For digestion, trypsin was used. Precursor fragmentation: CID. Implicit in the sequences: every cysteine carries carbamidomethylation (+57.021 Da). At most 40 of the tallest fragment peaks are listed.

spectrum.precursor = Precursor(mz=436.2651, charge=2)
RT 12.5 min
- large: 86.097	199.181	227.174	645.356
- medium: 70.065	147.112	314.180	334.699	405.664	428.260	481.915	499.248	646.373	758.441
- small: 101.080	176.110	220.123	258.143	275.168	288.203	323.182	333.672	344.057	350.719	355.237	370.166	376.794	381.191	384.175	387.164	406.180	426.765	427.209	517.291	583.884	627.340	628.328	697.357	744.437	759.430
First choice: ILQELQK, 98%
Mods: none | Chemical formula: C39H70N10O12 | Calculated mass: 870.5175 Da | Precursor error: -2.1 ppm | Intensity explained: 58% | Neutral mass: 870.516 Da | Order not shown by the fragments: E4-L5
Peak labels:
y1: 147.112
y2: 275.168
y4: 517.291
y5: 645.356
y5²⁺: 323.182
y6: 758.441
b2: 227.174
b3: 355.237
y2-NH3: 258.143
y5-H2O: 627.340
y5-NH3: 628.328
y5-H2O²⁺: 314.180
a2: 199.181
internal QELQ: 499.248
L/I immonium: 86.097